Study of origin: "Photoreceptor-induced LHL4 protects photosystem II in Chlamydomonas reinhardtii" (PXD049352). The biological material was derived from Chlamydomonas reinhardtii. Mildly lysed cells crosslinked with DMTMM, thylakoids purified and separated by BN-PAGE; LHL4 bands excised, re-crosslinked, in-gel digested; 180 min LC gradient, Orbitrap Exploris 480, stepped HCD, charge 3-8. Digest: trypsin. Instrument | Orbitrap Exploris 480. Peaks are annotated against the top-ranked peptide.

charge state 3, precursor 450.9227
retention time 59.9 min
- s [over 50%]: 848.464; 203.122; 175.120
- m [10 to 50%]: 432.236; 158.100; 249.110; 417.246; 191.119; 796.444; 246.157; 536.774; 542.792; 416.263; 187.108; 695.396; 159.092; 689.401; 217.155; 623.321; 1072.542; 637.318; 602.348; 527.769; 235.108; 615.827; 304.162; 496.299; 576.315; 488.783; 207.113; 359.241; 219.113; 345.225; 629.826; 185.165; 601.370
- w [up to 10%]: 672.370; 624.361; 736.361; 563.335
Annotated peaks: y1 = 175.12, y3 = 345.23, y4 = 416.26, y5 = 563.34, y8 = 848.46, y9²⁺ = 488.78, y12²⁺ = 602.35, b2 = 219.11, a2 = 191.12
Match: FAGVKPSTFAGIR
ID confidence: high, 99%
Runners-up: none close
Formula: C63H99N17O16
Calculated monoisotopic mass: 1349.7456 Da
Explained intensity: 30%
Bond coverage: 8 of 12
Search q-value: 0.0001
Protein: SET domain-containing protein (CHLRE_08g368700v5, A0A2K3DH51)
Species: Chlamydomonas reinhardtii
Neutral mass: 1349.746 Da
Residues whose order the peaks leave open: G3-V4, P6-T8, G11-I12